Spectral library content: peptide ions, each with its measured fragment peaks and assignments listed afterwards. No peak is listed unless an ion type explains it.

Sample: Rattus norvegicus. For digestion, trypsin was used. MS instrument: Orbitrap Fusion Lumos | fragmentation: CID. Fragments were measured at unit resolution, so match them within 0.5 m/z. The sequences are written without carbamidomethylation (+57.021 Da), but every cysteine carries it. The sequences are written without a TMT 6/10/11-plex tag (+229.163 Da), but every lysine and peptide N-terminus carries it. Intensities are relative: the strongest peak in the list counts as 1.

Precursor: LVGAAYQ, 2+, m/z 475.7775
x:292.1 | i:0.05 | id:y2-H2O / x:293.1 | i:0.11 | id:y2-NH3 / x:310.1 | i:0.17 | id:y2
x:364.2 | i:0.10 | id:y3-NH3 / x:381.1 | i:0.10 | id:y3 / x:442.3 | i:0.18 | id:b2
x:467.0 | i:1.00 | id:prec-H2O²⁺ / x:509.2 | i:0.06 | id:y5 / x:570.4 | i:0.74 | id:b4
x:641.4 | i:0.41 | id:b5
ID confidence: very likely